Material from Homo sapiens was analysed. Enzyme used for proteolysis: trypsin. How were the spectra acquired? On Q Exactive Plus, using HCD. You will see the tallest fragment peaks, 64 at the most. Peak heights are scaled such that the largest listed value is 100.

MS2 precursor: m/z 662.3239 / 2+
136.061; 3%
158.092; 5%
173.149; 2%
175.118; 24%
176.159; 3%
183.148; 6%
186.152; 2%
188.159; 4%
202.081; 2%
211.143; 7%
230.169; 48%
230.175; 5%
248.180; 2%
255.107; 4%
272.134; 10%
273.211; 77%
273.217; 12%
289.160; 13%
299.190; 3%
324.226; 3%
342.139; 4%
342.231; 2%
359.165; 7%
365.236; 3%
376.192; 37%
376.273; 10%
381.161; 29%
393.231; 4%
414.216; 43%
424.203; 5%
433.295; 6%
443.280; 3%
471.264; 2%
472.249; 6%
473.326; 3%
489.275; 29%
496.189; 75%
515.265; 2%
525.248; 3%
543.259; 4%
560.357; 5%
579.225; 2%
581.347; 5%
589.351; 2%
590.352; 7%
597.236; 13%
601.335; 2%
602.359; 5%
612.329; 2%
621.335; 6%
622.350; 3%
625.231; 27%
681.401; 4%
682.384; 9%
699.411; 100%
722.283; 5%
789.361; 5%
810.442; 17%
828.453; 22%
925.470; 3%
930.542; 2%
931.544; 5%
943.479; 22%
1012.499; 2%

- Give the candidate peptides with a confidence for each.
  - [TMT6plex]-C[Trioxidation]DEPILSNR	90%

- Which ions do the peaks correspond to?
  [(158.092, "y1-17"), (175.118, "y1"), (183.148, "PI-28 internal"), (202.081, "SN internal"), (211.143, "PI internal"), (230.169, "cleaved tag"), (272.134, "y2-17"), (289.160, "y2"), (324.226, "PIL internal"), (359.165, "y3-17"), (376.192, "y3"), (381.161, "b1"), (471.264, "y4-18"), (489.275, "y4"), (496.189, "b2"), (597.236, "a3"), (602.359, "y5"), (625.231, "b3"), (681.401, "y6-18"), (682.384, "y6-17"), (699.411, "y6"), (722.283, "b4"), (810.442, "y7-18"), (828.453, "y7"), (925.470, "y8-18"), (943.479, "y8")]

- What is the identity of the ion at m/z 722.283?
  m/z 722.283 corresponds to b4, i.e. the first 4 residues (CDEP), charge 1+.

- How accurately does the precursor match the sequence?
  Error -0.5 ppm vs. calculated m/z 662.3242.

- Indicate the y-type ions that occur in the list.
  y1, y2, y3, y4, y5, y6, y7 and y8.

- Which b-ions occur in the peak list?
  b1, b2, b3 and b4.